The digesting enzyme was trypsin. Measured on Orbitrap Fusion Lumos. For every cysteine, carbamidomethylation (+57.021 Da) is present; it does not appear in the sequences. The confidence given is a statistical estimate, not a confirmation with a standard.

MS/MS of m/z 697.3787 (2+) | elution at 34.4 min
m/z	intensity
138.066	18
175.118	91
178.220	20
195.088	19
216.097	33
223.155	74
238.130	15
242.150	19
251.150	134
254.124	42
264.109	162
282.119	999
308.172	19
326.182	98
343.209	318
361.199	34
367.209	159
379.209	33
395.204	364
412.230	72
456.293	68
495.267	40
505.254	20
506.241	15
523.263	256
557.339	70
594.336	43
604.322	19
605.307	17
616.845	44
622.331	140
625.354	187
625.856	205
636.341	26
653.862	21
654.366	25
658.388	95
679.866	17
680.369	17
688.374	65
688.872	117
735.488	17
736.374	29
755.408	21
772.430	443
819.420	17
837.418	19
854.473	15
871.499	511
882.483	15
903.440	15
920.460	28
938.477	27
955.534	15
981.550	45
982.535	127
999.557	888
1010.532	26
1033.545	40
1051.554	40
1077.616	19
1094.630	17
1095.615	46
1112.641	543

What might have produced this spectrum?
SGHLQVNTTLPAR [99%]

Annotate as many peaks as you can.
175.118 = y1, 195.088 = int GH, 216.097 = int NT, 223.155 = int HL-28, 242.150 = int LQ, 251.150 = int HL, 254.124 = a3, 264.109 = b3-18, 282.119 = b3, 308.172 = int GHL, 326.182 = y3-17, 343.209 = y3, 367.209 = a4, 379.209 = int HLQ, 395.204 = b4, 456.293 = y4, 495.267 = a5, 505.254 = b5-18, 523.263 = b5, 557.339 = y5, 594.336 = a6, 604.322 = b6-18, 605.307 = b6-17, 616.845 = y11-17^2+, 622.331 = b6, 625.354 = y11^2+, 625.856 = y11^2+ M+1, 653.862 = y12^2+, 654.366 = y12^2+ M+1, 658.388 = y6, 688.374 = precursor-18^2+, 688.872 = precursor-17^2+, 736.374 = b7, 755.408 = y7-17, 772.430 = y7, 837.418 = b8, 854.473 = y8-17, 871.499 = y8, 920.460 = b9-18, 938.477 = b9, 981.550 = y9-18, 982.535 = y9-17, 999.557 = y9, 1033.545 = b10-18, 1051.554 = b10, 1094.630 = y10-18, 1095.615 = y10-17, 1112.641 = y10